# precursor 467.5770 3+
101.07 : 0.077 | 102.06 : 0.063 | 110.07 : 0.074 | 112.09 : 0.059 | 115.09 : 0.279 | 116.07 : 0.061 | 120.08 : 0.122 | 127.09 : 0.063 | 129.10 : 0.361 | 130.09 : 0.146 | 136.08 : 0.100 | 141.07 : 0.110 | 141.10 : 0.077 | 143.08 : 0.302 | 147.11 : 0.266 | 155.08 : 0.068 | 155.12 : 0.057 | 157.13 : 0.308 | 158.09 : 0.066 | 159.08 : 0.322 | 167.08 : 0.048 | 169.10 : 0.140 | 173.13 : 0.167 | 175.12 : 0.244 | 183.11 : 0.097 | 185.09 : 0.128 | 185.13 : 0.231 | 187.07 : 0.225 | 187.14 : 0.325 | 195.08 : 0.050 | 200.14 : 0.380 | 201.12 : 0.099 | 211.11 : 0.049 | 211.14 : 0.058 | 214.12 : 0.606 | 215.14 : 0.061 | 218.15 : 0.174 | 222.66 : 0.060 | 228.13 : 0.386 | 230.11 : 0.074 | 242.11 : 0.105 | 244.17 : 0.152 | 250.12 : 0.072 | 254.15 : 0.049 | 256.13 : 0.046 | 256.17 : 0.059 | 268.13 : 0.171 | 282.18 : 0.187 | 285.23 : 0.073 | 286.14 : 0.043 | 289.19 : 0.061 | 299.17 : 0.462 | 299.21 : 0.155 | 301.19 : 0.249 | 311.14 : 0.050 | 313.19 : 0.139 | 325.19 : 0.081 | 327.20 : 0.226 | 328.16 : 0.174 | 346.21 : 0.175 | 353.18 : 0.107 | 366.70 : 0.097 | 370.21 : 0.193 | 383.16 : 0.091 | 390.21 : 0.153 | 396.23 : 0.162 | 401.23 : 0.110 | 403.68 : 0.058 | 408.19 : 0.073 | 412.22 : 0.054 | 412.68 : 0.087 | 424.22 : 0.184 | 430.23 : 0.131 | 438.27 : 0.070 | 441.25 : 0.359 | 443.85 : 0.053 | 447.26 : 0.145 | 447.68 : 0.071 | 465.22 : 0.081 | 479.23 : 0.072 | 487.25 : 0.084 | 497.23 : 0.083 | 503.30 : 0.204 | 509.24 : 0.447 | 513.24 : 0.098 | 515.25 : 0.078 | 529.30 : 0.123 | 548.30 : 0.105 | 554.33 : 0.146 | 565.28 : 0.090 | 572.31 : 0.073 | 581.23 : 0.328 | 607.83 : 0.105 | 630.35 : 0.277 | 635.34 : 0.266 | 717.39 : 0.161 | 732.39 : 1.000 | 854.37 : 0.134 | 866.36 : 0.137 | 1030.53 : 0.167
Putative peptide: DAAINDEIDRLR - 0.90
Calculated mass: 1399.7056 Da; Bonds covered: 6 of 11; Source protein: UvrABC system protein B (uvrB, A0AA87NSV6)
Fragment ions:
175.12	y1
222.66	y3 2+
401.23	y6 2+
1030.53	y8
572.31	y9 2+
607.83	y10 2+
187.07	b2
158.09	y1-NH3
353.18	b4-H2O
159.08	a2
230.11	a3
102.06	imm(E)
112.09	imm(R-NH3)

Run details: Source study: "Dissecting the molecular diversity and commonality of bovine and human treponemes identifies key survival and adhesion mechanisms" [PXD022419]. Conditions of this sample: material: cell pellet. Enzymatic digestion was performed using trypsin. These spectra were measured on Q Exactive.